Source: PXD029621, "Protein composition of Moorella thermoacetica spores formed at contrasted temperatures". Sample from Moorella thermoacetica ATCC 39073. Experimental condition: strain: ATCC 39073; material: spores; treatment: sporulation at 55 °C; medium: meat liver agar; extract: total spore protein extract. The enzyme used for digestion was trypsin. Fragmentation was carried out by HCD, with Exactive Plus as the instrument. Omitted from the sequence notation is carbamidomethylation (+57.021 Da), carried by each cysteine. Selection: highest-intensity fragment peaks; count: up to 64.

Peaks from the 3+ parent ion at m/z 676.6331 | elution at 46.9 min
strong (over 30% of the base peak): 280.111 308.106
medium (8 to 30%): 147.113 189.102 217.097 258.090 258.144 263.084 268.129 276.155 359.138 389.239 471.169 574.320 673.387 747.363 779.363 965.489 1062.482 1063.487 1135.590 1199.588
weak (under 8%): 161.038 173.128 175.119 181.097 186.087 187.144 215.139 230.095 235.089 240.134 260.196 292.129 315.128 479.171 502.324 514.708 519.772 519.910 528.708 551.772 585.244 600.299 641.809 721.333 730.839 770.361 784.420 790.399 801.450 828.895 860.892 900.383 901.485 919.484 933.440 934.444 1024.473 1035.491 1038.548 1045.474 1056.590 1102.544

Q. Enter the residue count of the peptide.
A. It contains 16 residues.

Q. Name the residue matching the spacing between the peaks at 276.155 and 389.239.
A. Measured gap 113.084 versus residue mass 113.084: a match to leucine or isoleucine (L/I).

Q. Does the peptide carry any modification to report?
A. Yes. Reportable: oxidation on M11.

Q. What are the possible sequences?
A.
  CFYPCTPHGCM[Oxidation]VLLEK, 99%

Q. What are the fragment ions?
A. y1 147.113; y2 276.155; y3 389.239; y4 502.324; y9 1102.544; y9^2 551.772; y10 1199.588; y10^2 600.299; y12^2 730.839; y13^2 779.363; y13^3 519.910; y14^2 860.892; b2 308.106; b3 471.169; y2-18 258.144; y8-64 901.485; y9-64^2 519.772; y10-64 1135.590; y13-64^2 747.363; y13-18^2 770.361; y14-64^2 828.895; a2 280.111; internal PC-28 230.095; internal PC 258.090; internal PCT 359.138
Further peaks fit a co-eluting peptide: EFRLENSGEYQVGQEIK (3+, m/z 676.00): y2 260.196; y5 574.320; y6 673.387; y7 801.450; b8 933.440; b9 1062.482